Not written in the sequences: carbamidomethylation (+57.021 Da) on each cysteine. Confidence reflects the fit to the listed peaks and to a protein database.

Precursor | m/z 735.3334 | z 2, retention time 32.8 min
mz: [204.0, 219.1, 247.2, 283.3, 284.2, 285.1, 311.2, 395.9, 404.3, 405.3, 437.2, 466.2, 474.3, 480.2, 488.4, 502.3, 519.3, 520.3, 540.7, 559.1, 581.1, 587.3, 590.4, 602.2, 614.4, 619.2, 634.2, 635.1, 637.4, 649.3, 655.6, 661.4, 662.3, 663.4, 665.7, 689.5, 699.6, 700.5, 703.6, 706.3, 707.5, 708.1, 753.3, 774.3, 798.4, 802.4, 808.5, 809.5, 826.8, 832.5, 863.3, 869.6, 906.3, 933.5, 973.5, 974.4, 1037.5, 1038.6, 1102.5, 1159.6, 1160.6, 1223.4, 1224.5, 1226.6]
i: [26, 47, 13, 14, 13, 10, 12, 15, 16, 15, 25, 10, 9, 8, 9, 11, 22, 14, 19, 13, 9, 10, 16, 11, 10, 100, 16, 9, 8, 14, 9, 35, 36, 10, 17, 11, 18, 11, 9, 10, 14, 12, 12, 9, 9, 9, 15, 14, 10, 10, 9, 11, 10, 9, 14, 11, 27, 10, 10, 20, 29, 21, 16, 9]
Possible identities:
- FVGENDM[+15.9949]AADSIGK, probability 99%
Chemical formula: C61H96N16O24S; Calculated monoisotopic mass: 1468.6504 Da; Matched intensity: 35%; Backbone bonds with an ion: 7 of 13; Stretches of unproven order: F1-V2, G3-E4, N5-D6, A9-D10, S11-I12, G13-K14
Annotated peaks: 204.0 is y2, 219.1 is a2, 247.2 is b2, 404.3 is y4, 502.3 is y5-NH3, 519.3 is y5 or a5, 590.4 is y6, 634.2 is a6, 661.4 is y7, 662.3 is b6, 663.4 is b6 13C, 808.5 is y8, 863.3 is b8-NH3, 933.5 is b9-H2O, 1037.5 is y10, 1038.6 is y10 13C, 1223.4 is y12, 1224.5 is y12 13C

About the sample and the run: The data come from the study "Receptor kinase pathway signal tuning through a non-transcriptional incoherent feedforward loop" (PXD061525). The sample comes from Arabidopsis thaliana. The study asks how CLE45 peptide signalling through the receptor kinase BAM3 regulates its downstream effector MAKR5 in Arabidopsis vascular development. MAKR5-GFP was immunoprecipitated from wild-type or bam3-2 backgrounds after mock or CLE45 treatment in three experiments (roots, seedlings, VISUAL-assay cotyledons). Interactors and MAKR5 phosphorylation were analysed by LC-MS/MS. The digest was prepared with trypsin. Which instrument? Orbitrap Fusion. Fragment tolerance: 0.5 m/z.